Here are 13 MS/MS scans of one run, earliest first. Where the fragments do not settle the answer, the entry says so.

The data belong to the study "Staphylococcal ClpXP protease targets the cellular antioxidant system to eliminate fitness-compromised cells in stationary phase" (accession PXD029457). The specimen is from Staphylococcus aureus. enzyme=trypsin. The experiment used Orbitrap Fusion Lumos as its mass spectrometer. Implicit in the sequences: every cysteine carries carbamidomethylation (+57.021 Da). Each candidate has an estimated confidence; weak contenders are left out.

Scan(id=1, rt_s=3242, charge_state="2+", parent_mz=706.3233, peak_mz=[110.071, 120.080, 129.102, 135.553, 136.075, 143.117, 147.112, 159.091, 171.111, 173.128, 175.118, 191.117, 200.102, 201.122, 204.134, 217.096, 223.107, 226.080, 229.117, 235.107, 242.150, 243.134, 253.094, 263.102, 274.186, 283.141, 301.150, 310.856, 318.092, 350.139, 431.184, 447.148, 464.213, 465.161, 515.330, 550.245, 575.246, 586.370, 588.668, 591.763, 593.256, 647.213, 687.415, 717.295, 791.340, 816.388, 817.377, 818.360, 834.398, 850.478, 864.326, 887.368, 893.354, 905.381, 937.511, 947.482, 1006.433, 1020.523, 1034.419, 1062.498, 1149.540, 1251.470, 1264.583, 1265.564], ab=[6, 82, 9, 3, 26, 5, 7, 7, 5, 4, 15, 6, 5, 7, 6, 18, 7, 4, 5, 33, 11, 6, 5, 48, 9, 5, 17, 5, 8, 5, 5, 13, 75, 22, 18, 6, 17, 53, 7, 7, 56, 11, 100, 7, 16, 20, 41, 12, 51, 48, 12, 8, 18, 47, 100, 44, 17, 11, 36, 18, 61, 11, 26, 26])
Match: FDSDIQLEYN[Ammonia-loss]GK
Confidence: 75%
Other contenders: none
Assigned peaks: 147.11 (y1), 204.13 (y2), 301.15 (y3), 464.21 (y4), 593.26 (y5), 834.40 (y7), 947.48 (y8), 1062.50 (y9), 1149.54 (y10), 263.10 (b2), 465.16 (b4), 129.10 (y1-H2O), 283.14 (y3-H2O), 575.25 (y5-H2O), 816.39 (y7-H2O), 817.38 (y7-NH3), 447.15 (b4-H2O), 235.11 (a2), 201.12 (DI-CO internal), 229.12 (DI internal), 242.15 (IQ internal), 243.13 (LE internal), 318.09 (DSD internal), 120.08 (Imm-F), 136.08 (Imm-Y)

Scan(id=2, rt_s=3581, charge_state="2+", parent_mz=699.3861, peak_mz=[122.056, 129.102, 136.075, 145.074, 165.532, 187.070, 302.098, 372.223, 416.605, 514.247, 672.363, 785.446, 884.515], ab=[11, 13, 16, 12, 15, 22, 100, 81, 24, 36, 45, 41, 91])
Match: DADLVVITAGAPQK
Confidence: 90%
Other contenders: none
Calculated monoisotopic mass: 1396.7562 Da
From protein: L-lactate dehydrogenase 2 (ldh2, P65258)
Order not fixed by the main ion series: D1-A2, L4-V5, T8-A11, P12-K14
Assigned peaks: 372.22 (y3), 672.36 (y7), 785.45 (y8), 884.52 (y9), 187.07 (b2), 302.10 (b3), 514.25 (b5), 129.10 (y1-H2O)

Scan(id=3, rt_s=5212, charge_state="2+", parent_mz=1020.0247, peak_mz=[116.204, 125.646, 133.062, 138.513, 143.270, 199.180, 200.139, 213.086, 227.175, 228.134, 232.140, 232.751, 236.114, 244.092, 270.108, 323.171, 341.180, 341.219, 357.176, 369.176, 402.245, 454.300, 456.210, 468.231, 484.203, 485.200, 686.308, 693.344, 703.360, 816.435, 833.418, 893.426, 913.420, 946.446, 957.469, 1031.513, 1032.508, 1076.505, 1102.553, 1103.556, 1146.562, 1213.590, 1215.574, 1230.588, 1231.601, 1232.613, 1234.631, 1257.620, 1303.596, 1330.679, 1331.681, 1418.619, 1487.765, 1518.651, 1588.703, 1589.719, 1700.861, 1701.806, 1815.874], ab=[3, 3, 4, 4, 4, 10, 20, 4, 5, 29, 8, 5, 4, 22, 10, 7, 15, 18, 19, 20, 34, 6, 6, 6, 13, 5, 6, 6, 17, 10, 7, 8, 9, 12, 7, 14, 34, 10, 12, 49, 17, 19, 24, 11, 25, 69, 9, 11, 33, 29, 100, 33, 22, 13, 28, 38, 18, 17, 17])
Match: IIDPDGVVQASEINADGIGR
Confidence: 90%
Other contenders: none
Calculated monoisotopic mass: 2038.0331 Da
From protein: Alkyl hydroperoxide reductase C (ahpC, P0A0B5)
Order not fixed by the main ion series: D3-V8, S11-D16, G17-I18, G19-R20
Assigned peaks: 232.14 (y2), 402.25 (y4), 1031.51 (y10), 1102.55 (y11), 1230.59 (y12), 227.18 (b2), 1213.59 (y12-NH3), 199.18 (a2)

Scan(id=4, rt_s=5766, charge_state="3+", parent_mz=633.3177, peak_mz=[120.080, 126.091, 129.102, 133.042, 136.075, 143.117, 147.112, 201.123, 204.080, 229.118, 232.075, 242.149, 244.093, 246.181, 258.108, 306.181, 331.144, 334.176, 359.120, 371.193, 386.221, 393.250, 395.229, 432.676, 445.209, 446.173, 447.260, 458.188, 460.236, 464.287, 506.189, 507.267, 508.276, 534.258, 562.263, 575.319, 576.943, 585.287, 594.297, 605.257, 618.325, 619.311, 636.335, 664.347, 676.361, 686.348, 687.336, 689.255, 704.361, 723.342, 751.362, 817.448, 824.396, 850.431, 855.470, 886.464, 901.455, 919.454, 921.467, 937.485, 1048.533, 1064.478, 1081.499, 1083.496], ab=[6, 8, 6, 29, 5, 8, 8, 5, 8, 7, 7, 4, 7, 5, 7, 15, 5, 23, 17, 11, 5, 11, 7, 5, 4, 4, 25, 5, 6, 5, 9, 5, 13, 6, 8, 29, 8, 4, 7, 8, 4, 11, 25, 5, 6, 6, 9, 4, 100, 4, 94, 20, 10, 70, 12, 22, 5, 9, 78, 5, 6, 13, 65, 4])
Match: K[Acetyl]YLQEICAVDQDFVK
Confidence: 80%
Other contenders: [Acetyl]-KYLQEICAVDQDFVK (confidence 10%)
The fragments leave the site open.
From protein: Elongation factor Ts (tsf, P64054)
Assigned peaks (top candidate): 147.11 (y1), 246.18 (y2), 393.25 (y3), 508.28 (y4), 636.34 (y5), 751.36 (y6), 850.43 (y7), 921.47 (y8), 1081.50 (y9), 334.18 (b2), 447.26 (b3), 575.32 (b4), 704.36 (b5), 817.45 (b6), 129.10 (y1-H2O), 618.33 (y5-H2O), 619.31 (y5-NH3), 1064.48 (y9-NH3), 686.35 (b5-H2O), 687.34 (b5-NH3), 143.12 (a1), 306.18 (a2), 204.08 (CA-CO internal), 232.08 (CA internal), 242.15 (LQ internal), 244.09 (DQ internal), 258.11 (QE internal), 331.14 (CAV internal), 359.12 (DQD internal), 371.19 (LQE internal), 446.17 (CAVD internal), 458.19 (VDQD internal), 506.19 (DQDF internal), 534.26 (YLQE internal), 120.08 (Imm-F), 126.09 (Imm-K(ac)-NH3), 133.04 (Imm-C(cam)), 136.08 (Imm-Y)

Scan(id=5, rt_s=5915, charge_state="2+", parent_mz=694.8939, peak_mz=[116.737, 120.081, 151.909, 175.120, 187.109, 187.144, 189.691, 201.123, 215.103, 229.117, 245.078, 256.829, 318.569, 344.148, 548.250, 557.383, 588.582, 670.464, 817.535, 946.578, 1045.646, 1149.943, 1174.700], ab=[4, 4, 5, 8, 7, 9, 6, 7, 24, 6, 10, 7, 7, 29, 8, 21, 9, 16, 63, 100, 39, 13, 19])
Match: VDEVEFIK[Acetyl]VIR
Confidence: 90%
Other contenders: none
Calculated monoisotopic mass: 1387.7711 Da
From protein: Large ribosomal subunit protein bL25 (rplY, Q99WA2)
Order not fixed by the main ion series: V1-D2, K8-I10
Assigned peaks: 175.12 (y1), 557.38 (y4), 670.46 (y5), 817.54 (y6), 946.58 (y7), 1045.65 (y8), 1174.70 (y9), 215.10 (b2), 344.15 (b3), 187.11 (a2), 245.08 (DE internal), 120.08 (Imm-F)

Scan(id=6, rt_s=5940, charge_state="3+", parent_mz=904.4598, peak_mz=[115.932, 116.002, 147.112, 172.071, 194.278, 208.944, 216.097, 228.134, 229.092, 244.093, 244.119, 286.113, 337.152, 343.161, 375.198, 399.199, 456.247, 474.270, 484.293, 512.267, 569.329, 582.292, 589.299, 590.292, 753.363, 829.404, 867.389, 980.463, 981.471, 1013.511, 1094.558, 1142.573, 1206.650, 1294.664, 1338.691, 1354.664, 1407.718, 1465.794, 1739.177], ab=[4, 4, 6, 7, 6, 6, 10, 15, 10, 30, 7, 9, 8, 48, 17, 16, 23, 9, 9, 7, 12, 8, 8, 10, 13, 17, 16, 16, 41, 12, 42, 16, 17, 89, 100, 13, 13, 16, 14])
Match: NEVIIIATGM[Oxidation]QGEPVEALSQMAQHK as its M+1 isotope
Confidence: 90%
Other contenders: none
Calculated monoisotopic mass: 2709.3466 Da
From protein: Ribonuclease J 2 (rnj2, Q99UJ7)
Order not fixed by the main ion series: N1-E2, I6-E13, P14-V15, A17-L18, S19-H24
Assigned peaks: 147.11 (y1), 829.40 (y7), 1013.51 (y9), 1142.57 (y10), 1338.69 (y12), 244.09 (b2), 343.16 (b3), 456.25 (b4), 569.33 (b5), 1354.66 (b13-H2O), 216.10 (a2)

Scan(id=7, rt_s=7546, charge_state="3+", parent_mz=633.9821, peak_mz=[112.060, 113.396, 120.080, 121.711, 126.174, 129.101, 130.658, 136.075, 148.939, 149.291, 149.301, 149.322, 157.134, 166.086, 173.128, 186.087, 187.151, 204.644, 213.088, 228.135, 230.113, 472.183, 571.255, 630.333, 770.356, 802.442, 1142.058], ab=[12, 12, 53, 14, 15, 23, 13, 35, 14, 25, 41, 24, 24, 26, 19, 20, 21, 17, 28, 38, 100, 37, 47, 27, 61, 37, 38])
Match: CPDVVQALNLM[Oxidation]SVINPN
Confidence: 90%
Other contenders: none
Calculated monoisotopic mass: 1898.9230 Da
From protein: Alkyl hydroperoxide reductase subunit F (ahpF, P66012)
Order not fixed by the main ion series: C1-V4, Q6-A7, L8-N15, P16-N17
Assigned peaks: 230.11 (y2), 472.18 (b4), 571.26 (b5), 770.36 (b7), 213.09 (y2-NH3)

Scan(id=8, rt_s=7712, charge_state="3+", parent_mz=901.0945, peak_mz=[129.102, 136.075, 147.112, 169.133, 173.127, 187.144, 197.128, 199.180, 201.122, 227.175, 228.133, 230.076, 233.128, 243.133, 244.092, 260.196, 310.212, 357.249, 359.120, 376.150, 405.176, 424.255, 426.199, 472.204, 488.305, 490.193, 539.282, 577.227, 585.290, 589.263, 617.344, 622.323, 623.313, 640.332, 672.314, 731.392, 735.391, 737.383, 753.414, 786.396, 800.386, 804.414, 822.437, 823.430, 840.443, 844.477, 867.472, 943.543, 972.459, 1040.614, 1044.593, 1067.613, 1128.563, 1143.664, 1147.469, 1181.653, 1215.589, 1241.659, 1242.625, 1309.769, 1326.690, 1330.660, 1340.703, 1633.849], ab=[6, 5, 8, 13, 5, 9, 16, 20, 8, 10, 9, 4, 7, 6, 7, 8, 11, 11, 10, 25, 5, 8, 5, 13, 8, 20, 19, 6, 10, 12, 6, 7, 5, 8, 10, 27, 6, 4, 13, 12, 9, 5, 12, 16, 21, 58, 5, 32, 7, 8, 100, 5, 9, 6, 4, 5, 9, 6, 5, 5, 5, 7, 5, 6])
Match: TIGQSDICDNQEVLNTLVDEYFK
Confidence: 85%
Other contenders: none
Calculated monoisotopic mass: 2700.2589 Da
Order not fixed by the main ion series: T1-Q11, N15-L17, V18-F22
Assigned peaks: 147.11 (y1), 800.39 (y6), 1128.56 (y9), 1241.66 (y10), 1340.70 (y11), 735.39 (y12²⁺), 129.10 (y1-H2O), 197.13 (b2-H2O), 187.14 (a2), 136.08 (Imm-Y)

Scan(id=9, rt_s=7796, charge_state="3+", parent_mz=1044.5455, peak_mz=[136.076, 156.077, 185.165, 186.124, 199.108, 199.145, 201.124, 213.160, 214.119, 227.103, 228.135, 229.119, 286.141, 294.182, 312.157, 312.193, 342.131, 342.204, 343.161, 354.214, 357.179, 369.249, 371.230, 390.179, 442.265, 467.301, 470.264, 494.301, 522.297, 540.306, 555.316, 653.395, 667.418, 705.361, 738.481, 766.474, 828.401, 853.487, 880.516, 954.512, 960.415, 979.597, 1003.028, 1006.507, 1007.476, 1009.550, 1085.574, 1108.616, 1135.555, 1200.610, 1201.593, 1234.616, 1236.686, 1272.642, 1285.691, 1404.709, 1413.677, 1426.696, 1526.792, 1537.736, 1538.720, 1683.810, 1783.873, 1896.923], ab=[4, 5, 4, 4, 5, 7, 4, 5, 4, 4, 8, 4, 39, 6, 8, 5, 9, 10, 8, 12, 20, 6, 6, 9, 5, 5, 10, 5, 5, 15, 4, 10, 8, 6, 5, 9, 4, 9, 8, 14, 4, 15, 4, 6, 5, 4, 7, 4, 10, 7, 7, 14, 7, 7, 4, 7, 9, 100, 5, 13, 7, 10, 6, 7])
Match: LGDLAPTLLDLLNVEQPEDMTGESLIK[Butyryl]H
Confidence: 85%
Other contenders: none
Calculated monoisotopic mass: 3130.6108 Da
From protein: 2,3-bisphosphoglycerate-independent phosphoglycerate mutase (gpmI, P64269)
Order not fixed by the main ion series: L1-D3, L4-A5, P6-D10, N13-V14, E15-Q16, P17-E18, G22-E23, S24-L25
Assigned peaks: 156.08 (y1), 354.21 (y2), 467.30 (y3), 667.42 (y5), 853.49 (y7), 954.51 (y8), 1085.57 (y9), 1200.61 (y10), 1426.70 (y12), 1683.81 (y14), 1896.92 (y16), 286.14 (b3), 470.26 (b5), 1009.55 (b10), 1537.74 (y13-NH3), 186.12 (NV-CO internal), 199.11 (PT internal), 201.12 (SL internal), 214.12 (NV internal), 227.10 (PE internal), 228.14 (LN internal), 229.12 (DL internal), 294.18 (PTL-H2O internal), 312.19 (PTL internal), 342.13 (PED internal), 342.20 (LLD internal), 343.16 (NVE internal), 357.18 (VEQ internal), 540.31 (PTLLD internal), 653.40 (PTLLDL internal)

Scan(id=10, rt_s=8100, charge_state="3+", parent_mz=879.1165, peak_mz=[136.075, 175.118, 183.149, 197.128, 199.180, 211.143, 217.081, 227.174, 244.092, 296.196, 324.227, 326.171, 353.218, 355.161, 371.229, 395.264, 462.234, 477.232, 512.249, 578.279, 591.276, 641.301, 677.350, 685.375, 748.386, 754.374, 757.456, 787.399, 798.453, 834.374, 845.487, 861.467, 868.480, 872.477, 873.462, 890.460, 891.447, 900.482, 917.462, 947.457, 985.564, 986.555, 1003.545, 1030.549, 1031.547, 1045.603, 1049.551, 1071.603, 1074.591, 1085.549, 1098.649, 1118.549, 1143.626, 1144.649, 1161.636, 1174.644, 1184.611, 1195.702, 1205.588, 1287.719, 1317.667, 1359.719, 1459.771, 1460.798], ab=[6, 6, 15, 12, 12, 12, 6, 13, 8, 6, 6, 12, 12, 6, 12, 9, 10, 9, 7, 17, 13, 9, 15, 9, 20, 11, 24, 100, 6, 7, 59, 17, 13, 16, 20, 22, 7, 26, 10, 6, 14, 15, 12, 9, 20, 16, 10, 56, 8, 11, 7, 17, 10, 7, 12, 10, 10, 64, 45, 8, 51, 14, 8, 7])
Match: ISK[Acetyl]LYNEIANEISSMIPVEWEK
Confidence: 55%
Other contenders: [Acetyl]-LSKIYNEIANEISSMIPVEWEK (confidence 25%); [Acetyl]-ISKLYNEIANEISSMIPVEWEK (confidence 10%)
Assigned peaks (top candidate): 462.23 (y3), 591.28 (y4), 787.40 (y6), 900.48 (y7), 1118.55 (y9), 1205.59 (y10), 371.23 (b3), 890.46 (b7), 1003.55 (b8), 1074.59 (b9), 1317.67 (b11), 353.22 (b3-H2O), 326.17 (PVE internal), 512.25 (PVEW internal), 136.08 (Imm-Y)

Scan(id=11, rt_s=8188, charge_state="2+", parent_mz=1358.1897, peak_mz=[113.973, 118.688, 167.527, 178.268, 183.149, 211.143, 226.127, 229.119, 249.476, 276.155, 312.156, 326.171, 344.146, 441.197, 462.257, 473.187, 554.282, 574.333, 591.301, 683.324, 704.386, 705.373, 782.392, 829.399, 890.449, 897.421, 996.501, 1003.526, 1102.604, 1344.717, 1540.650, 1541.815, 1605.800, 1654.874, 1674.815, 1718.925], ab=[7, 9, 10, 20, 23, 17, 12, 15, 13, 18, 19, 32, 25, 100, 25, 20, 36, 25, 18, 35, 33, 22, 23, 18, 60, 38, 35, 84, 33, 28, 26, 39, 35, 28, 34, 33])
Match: VDPIDDIEVINM[Oxidation]ELVLADLESVEK as its M+1 isotope
Confidence: 99%
Other contenders: none
Calculated monoisotopic mass: 2713.3619 Da
Order not fixed by the main ion series: V1-P3, I4-E8, N11-M12, E13-L14, A17-D18, S21-V22, E23-K24
Assigned peaks: 276.16 (y2), 462.26 (y4), 591.30 (y5), 704.39 (y6), 890.45 (y8), 1003.53 (y9), 1102.60 (y10), 1344.72 (y12), 1605.80 (y14), 312.16 (b3), 897.42 (b8), 996.50 (b9), 1541.82 (y14-CH4SO), 183.15 (PI-CO internal), 211.14 (PI internal), 229.12 (ID internal), 326.17 (DPI internal), 344.15 (IDD internal), 441.20 (DPID internal), 473.19 (DDIE internal), 554.28 (PIDDI internal), 683.32 (PIDDIE internal)

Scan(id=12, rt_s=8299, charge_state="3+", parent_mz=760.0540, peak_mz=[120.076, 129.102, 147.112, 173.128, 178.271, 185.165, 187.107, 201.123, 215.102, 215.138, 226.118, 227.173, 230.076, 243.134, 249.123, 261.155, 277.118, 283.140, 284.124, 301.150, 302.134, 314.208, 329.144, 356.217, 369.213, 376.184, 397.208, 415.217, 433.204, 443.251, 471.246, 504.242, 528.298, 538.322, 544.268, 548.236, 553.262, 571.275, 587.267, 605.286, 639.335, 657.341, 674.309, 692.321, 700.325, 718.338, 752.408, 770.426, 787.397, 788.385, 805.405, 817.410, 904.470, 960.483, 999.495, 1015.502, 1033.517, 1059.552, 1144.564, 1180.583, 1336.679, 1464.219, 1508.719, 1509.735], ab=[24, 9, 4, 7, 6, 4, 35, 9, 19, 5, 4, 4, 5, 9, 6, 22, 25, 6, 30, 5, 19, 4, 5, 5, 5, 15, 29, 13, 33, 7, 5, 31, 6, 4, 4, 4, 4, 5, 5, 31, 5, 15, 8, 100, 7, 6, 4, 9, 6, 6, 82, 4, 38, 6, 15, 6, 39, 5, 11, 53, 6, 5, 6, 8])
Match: DVSILELGDGVFEVLSTAGDNK
Confidence: 99%
Other contenders: none
Calculated monoisotopic mass: 2277.1376 Da
From protein: Chaperone protein DnaK (dnaK, P45554)
Order not fixed by the main ion series: D1-V2, G8-D9
Assigned peaks: 147.11 (y1), 261.16 (y2), 376.18 (y3), 433.20 (y4), 504.24 (y5), 605.29 (y6), 692.32 (y7), 805.41 (y8), 904.47 (y9), 1033.52 (y10), 1180.58 (y11), 1336.68 (y13), 1508.72 (y15), 215.10 (b2), 302.13 (b3), 415.22 (b4), 528.30 (b5), 657.34 (b6), 770.43 (b7), 999.50 (b10), 129.10 (y1-H2O), 674.31 (y7-H2O), 787.40 (y8-H2O), 788.39 (y8-NH3), 1015.50 (y10-H2O), 284.12 (b3-H2O), 397.21 (b4-H2O), 639.34 (b6-H2O), 752.41 (b7-H2O), 187.11 (a2), 173.13 (SI-CO internal), 201.12 (SI internal), 215.14 (LE-CO internal), 227.17 (IL internal), 230.08 (DN internal), 243.13 (LE internal), 249.12 (FE-CO internal), 277.12 (FE internal), 314.21 (SIL internal), 329.14 (GDGV internal), 356.22 (ILE internal), 443.25 (SILE internal), 1509.74 (y15+i)

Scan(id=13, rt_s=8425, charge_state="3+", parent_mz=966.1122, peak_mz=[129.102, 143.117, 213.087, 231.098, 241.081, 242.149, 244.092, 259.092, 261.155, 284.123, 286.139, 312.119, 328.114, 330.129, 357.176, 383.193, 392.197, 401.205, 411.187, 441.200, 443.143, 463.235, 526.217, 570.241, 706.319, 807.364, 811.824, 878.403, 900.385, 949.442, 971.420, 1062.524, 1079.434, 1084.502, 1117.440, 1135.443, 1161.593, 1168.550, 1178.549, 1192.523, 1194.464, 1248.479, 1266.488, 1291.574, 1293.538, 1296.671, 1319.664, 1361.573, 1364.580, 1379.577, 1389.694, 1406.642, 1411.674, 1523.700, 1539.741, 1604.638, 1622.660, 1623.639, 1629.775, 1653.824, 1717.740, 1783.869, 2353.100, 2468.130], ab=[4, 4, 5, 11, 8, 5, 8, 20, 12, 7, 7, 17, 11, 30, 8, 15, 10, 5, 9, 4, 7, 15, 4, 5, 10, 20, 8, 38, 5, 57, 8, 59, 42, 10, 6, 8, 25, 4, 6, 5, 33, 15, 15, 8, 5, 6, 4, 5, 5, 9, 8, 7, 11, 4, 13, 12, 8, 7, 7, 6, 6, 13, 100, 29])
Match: EEAVDPDDIEMLQDLVLAATNEAMNK plus a sodium ion in place of a proton (+21.982 Da), site not determined
Confidence: 90%
Other contenders: none
From protein: Nucleoid-associated protein SAV0479 (SAV0479, P67262)
Assigned peaks: 261.16 (y2), 392.20 (y3), 463.24 (y4), 706.32 (y6), 807.36 (y7), 878.40 (y8), 949.44 (y9), 1062.52 (y10), 1161.59 (y11), 1389.69 (y13), 2353.10 (y21), 2468.13 (y22), 259.09 (b2), 330.13 (b3), 1135.44 (b10), 1266.49 (b11), 1379.58 (b12), 1622.66 (b14), 129.10 (y1-H2O), 1168.55 (y21-NH3²⁺), 241.08 (b2-H2O), 312.12 (b3-H2O), 411.19 (b4-H2O), 526.22 (b5-H2O), 1117.44 (b10-H2O), 1248.48 (b11-H2O), 1361.57 (b12-H2O), 1604.64 (b14-H2O), 1717.74 (b15-H2O), 231.10 (a2), 213.09 (DP internal), 242.15 (LQ internal), 244.09 (QD internal), 286.14 (AVD internal), 328.11 (DPD internal), 357.18 (LQD internal), 383.19 (AVDP internal), 441.20 (PDDI internal), 443.14 (DPDD internal)